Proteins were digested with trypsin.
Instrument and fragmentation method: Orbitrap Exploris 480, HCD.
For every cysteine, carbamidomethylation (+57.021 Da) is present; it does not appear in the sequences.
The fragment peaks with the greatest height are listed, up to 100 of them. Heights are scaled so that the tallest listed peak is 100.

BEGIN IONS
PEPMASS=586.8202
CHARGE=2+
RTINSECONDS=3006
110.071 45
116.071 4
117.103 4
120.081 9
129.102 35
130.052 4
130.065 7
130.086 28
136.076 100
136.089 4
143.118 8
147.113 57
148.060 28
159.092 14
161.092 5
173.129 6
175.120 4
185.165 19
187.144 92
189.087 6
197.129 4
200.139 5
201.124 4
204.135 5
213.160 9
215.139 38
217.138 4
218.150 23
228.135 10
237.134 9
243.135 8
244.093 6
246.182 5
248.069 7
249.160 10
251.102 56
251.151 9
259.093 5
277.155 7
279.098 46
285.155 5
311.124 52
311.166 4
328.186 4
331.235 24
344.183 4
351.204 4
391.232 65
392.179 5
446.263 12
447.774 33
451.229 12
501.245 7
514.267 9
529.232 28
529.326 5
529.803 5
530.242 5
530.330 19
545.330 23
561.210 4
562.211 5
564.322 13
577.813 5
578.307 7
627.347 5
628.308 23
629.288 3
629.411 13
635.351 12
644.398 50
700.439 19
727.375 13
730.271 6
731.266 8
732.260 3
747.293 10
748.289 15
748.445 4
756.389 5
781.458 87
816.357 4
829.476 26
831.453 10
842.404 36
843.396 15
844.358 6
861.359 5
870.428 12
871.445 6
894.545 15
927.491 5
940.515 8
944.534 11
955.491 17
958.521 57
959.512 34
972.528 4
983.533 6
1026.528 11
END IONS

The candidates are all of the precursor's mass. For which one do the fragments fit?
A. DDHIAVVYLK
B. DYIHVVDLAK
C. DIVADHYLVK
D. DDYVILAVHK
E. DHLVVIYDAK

DYIHVVDLAK, choice B.

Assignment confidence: 0.99
Interpreted peaks: 110.071 immonium H; 129.102 y1-H2O; 130.086 y1-NH3; 136.076 immonium Y; 147.113 y1; 200.139 y2-H2O; 201.124 y2-NH3; 218.150 y2; 237.134 int(HV); 249.160 int(YI-CO); 251.102 a2; 251.151 int(IH); 277.155 int(YI); 279.098 b2; 328.186 int(VDL); 331.235 y3; 391.232 y7++; 392.179 b3; 446.263 y4; 447.774 y8++; 451.229 int(HVVD); 545.330 y5; 577.813 precursor-H2O++; 578.307 precursor-NH3++; 628.308 b5; 644.398 y6; 727.375 b6; 781.458 y7; 842.404 b7; 894.545 y8; 927.491 a8; 955.491 b8; 1026.528 b9
Probably mixed in: TLEEAVGNIVK (2+, m/z 586.83): 215.139 b2; 246.182 y2; 344.183 b3; 530.330 y5; 700.439 y7; 829.476 y8; 958.521 y9